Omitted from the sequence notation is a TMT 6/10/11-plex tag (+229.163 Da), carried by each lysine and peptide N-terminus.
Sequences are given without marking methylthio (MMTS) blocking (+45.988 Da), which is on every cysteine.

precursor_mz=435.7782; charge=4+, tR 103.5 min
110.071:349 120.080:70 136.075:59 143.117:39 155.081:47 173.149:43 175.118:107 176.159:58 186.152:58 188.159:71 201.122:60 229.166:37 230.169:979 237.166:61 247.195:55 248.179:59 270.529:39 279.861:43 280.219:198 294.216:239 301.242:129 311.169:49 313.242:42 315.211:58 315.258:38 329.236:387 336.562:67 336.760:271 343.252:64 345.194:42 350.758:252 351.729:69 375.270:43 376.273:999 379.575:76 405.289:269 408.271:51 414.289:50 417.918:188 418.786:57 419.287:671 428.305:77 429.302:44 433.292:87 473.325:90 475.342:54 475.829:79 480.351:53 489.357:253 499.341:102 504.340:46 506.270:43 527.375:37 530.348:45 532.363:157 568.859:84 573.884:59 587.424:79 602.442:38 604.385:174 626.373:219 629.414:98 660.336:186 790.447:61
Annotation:
110.071,H immonium
230.169,intact tag
279.861,b3^3+
294.216,b1^2+
336.562,b5^3+
350.758,b2^2+
376.273,y1
379.575,b6^3+
417.918,b7^3+
419.287,b3^2+
475.829,b4^2+
489.357,y2
504.340,b5^2+
568.859,b6^2+
587.424,b1
604.385,y3
626.373,b7^2+
790.447,y5
Possible identities: {"KIHLGEDLK": 0.99}
Molecular formula: C71[13C]12H141N16[15N]3O20; Calculated monoisotopic mass: 1739.0914 Da; Precursor mass error: -4.4 ppm; Matched intensity: 56%; Observed mass: 1739.084 Da

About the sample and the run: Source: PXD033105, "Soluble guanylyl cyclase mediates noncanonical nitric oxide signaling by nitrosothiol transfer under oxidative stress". Species listed for the study: Mus musculus and Rattus norvegicus. Peptides were produced with trypsin as the protease. The instrument was Q Exactive HF.